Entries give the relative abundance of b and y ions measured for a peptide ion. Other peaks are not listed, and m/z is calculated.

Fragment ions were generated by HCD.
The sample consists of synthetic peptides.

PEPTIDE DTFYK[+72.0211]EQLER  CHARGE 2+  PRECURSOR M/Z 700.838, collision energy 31
175.119[41] y1
217.082[29] b2
304.162[19] y2
364.150[18] b3
417.246[22] y3
437.735[7] y6²⁺
519.267[19] y7²⁺
545.304[31] y4
549.261[3] b8²⁺
592.801[5] y8²⁺
643.325[1] y9²⁺
674.347[97] y5
727.330[8] b5
856.372[2] b6
874.463[100] y6
1037.526[91] y7
1184.595[28] y8

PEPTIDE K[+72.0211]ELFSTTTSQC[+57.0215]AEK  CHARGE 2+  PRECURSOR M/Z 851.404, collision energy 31
147.113[13] y1
276.155[6] y2
330.166[100] b2
347.193[6] y3
443.250[69] b3
590.318[5] b4
778.351[2] b13²⁺
778.398[1] b6
823.361[1] y7
1025.457[1] y9

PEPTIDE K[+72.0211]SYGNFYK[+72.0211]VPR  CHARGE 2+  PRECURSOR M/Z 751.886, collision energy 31
175.119[30] y1
272.172[100] y2
288.155[49] b2
371.240[32] y3
385.179[3] b6²⁺
441.248[1] y6²⁺
451.219[29] b3
508.240[4] b4
526.780[1] y8²⁺
571.356[27] y4
608.311[2] y9²⁺
622.283[5] b5
651.828[1] y10²⁺
734.420[70] y5
769.352[5] b6
881.488[30] y6
932.415[1] b7
995.531[23] y7
1052.552[67] y8
1132.531[1] b8
1215.616[69] y9
1231.599[1] b9
1302.648[48] y10

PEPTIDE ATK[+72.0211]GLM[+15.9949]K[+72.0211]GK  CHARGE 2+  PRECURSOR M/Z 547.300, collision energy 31
147.113[15] y1
173.092[23] b2
204.134[22] y2
373.208[6] b3
404.250[18] y3
430.230[5] b4
445.736[1] b7²⁺
461.257[49] y7²⁺
511.781[8] y8²⁺
543.314[2] b5
551.286[15] y4
664.370[13] y5
721.391[100] y6
921.507[31] y7
1022.555[1] y8

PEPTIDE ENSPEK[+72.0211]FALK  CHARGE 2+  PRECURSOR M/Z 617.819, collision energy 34
147.113[65] y1
244.093[100] b2
260.197[29] y2
331.234[17] y3
452.761[63] y7²⁺
478.302[37] y4
678.419[42] y5
807.461[31] y6
904.514[85] y7
991.546[21] y8

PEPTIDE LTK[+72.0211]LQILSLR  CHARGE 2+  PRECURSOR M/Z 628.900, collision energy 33
175.119[22] y1
215.139[7] b2
288.203[4] y2
365.235[1] y6²⁺
375.235[23] y3
415.255[20] b3
488.319[27] y4
521.835[5] y8²⁺
528.339[3] b4
572.358[3] y9²⁺
601.403[35] y5
656.398[3] b5
729.462[87] y6
769.482[2] b6
842.546[100] y7
1042.662[49] y8
1143.710[11] y9

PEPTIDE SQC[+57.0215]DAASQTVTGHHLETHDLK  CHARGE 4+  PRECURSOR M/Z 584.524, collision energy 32
147.113[40] y1
216.098[88] b2
260.197[100] y2
307.169[1] y5²⁺
375.224[22] y3
376.129[8] b3
396.204[6] y10³⁺
429.886[5] y11³⁺
491.155[16] b4
494.213[8] b14³⁺
496.592[4] y13³⁺
496.762[19] y8²⁺
539.278[2] y14³⁺
562.193[36] b5
565.291[18] y9²⁺
568.288[65] y15³⁺
593.802[7] y10²⁺
613.330[8] y5
633.230[36] b6
644.326[81] y11²⁺
692.633[3] b19³⁺
693.860[53] y12²⁺
720.262[7] b7
742.373[12] y6
744.384[88] y13²⁺
808.413[6] y14²⁺
848.320[2] b8
851.929[41] y15²⁺
855.457[22] y7
887.448[15] y16²⁺
922.966[4] y17²⁺
980.480[4] y18²⁺
992.516[11] y8
1124.524[1] y20²⁺
1129.575[6] y9
1186.596[1] y10
1287.644[1] y11
1386.712[2] y12

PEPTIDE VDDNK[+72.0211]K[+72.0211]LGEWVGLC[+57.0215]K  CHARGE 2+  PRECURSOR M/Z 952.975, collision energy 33
147.113[34] y1
215.103[22] b2
330.130[26] b3
444.173[53] b4
477.249[41] y4
644.289[100] b5
844.405[27] b6
948.461[33] y8
957.489[10] b7
1014.510[6] b8
1143.553[9] b9
1428.701[5] b11

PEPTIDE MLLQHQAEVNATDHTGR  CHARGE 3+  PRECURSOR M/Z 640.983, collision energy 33
175.119[27] y1
232.140[21] y2
235.627[21] y4²⁺
245.132[71] b2
333.188[17] y3
343.664[32] y6²⁺
358.216[19] b3
379.183[28] y7²⁺
436.204[25] y8²⁺
470.247[88] y4
476.239[12] b8²⁺
485.739[16] y9²⁺
582.795[10] b10²⁺
585.274[59] y5
585.779[10] y11²⁺
623.333[15] b5
686.322[100] y6
718.337[57] y13²⁺
751.392[18] b6
757.359[58] y7
822.429[16] b7
838.909[28] y15²⁺
871.402[80] y8
895.451[11] y16²⁺
951.472[59] b8
970.470[28] y9
1050.540[30] b9
1099.513[21] y10
1170.550[33] y11
1298.608[17] y12

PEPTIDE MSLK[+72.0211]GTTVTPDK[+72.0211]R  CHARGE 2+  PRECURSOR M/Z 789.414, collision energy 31
175.119[13] y1
219.080[14] b2
332.164[8] b3
375.235[52] y2
490.262[3] y3
496.260[3] b9²⁺
532.280[10] b4
587.315[49] y4
589.301[4] b5
623.836[3] y10²⁺
680.378[2] y11²⁺
688.362[45] y5
690.349[2] b6
723.894[1] y12²⁺
787.431[23] y6
791.397[1] b7
888.479[32] y7
890.465[2] b8
989.526[21] y8
1046.548[100] y9
1088.566[2] b10
1246.664[21] y10
1359.748[3] y11
1446.780[1] y12

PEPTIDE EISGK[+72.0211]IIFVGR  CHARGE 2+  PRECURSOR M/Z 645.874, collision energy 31
175.119[17] y1
232.140[41] y2
243.134[21] b2
330.166[6] b3
331.209[16] y3
387.187[7] b4
452.784[6] y7²⁺
478.277[77] y4
581.353[1] y10²⁺
587.304[4] b5
591.361[95] y5
700.388[5] b6
704.445[96] y6
813.472[2] b7
904.561[16] y7
961.583[31] y8
1048.615[100] y9
1116.630[1] b10
1161.699[1] y10

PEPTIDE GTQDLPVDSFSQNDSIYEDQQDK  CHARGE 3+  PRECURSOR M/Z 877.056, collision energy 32
147.113[34] y1
159.076[22] b2
262.140[25] y2
287.135[7] b3
317.146[13] y5²⁺
390.198[47] y3
402.162[56] b4
463.199[15] y7²⁺
515.246[91] b5
518.257[33] y4
563.257[15] y9²⁺
612.299[3] b6
633.284[46] y5
711.367[3] b7
762.326[74] y6
913.426[12] b9
925.390[100] y7
1038.474[15] y8
1057.961[8] y18²⁺
1125.506[24] y9
1240.533[22] y10
1275.585[4] b12
1354.576[20] y11
1482.634[10] y12
1504.655[5] b14
1569.666[5] y13

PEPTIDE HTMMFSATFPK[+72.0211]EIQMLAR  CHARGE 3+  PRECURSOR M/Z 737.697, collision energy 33
175.119[28] y1
239.114[9] b2
246.156[9] y2
359.240[8] y3
370.154[5] b3
490.281[10] y4
501.195[8] b4
579.321[57] y9²⁺
618.339[14] y5
648.263[16] b5
652.855[4] y10²⁺
731.423[22] y6
735.295[8] b6
806.332[10] b7
860.466[38] y7
907.380[13] b8
1054.448[7] b9
1060.582[22] y8
1157.635[100] y9
1304.703[5] y10